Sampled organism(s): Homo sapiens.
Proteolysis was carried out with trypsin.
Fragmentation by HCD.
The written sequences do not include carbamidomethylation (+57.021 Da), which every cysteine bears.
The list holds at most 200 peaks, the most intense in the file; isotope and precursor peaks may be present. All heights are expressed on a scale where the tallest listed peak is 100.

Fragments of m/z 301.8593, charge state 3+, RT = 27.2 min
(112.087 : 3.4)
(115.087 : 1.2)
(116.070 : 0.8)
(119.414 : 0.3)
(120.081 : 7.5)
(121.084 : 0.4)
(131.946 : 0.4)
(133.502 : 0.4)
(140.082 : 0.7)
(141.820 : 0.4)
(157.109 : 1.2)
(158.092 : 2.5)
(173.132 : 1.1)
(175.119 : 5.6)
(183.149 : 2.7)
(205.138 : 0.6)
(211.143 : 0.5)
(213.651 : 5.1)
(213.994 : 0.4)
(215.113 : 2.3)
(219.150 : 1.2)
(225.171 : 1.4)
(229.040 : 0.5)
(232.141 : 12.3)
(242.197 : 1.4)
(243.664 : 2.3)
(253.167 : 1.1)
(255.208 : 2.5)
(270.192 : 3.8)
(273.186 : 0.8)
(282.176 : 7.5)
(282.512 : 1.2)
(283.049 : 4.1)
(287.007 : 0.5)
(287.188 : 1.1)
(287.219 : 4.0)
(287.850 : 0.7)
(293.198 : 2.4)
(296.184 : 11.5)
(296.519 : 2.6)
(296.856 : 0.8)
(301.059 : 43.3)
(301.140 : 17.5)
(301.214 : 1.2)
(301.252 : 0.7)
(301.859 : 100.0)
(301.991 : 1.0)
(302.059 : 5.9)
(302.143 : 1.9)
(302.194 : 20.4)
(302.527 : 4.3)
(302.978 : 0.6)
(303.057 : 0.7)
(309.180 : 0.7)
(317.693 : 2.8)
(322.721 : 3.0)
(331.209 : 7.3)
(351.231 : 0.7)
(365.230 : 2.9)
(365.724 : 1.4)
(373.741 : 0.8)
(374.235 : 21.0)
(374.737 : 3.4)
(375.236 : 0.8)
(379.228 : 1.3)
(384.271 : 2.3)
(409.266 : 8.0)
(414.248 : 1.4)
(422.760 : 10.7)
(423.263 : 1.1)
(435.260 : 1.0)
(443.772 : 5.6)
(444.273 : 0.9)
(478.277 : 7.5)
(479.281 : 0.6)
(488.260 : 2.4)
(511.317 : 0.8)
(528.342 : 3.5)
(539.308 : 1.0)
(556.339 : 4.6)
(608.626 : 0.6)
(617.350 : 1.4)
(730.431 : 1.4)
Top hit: RIRFVGR
Estimated probability: 99%
Mods: none
Chemical formula: C40H70N16O8
Calculated monoisotopic mass: 902.5563 Da
Cleavages seen: 6 of 6
Organism: Homo sapiens
Measured neutral mass: 902.556 Da
Order taken from the database: none
Annotation: 112.087 imm. R-NH3, 120.081 imm. F, 121.084 imm. F iso1, 157.109 y1-H2O+, 158.092 y1-NH3+, 175.119 y1+, 205.138 b3-NH3++, 213.651 b3++, 215.113 y2-NH3+, 232.141 y2+, 242.197 a2+, 253.167 b2-NH3+, 270.192 b2+, 287.188 b4++, 296.184 precursor-NH3+++, 296.519 precursor-NH3+++ iso1, 296.856 precursor-NH3+++ iso2, 301.859 precursor+++, 309.180 y5-NH3++, 317.693 y5++, 331.209 y3+, 365.230 b6++, 365.724 y6-NH3++, 374.235 y6++, 374.737 y6++ iso1, 375.236 y6++ iso2, 409.266 b3-NH3+, 478.277 y4+, 479.281 y4+ iso1, 556.339 b4-NH3+, 617.350 y5-NH3+, 730.431 y6-NH3+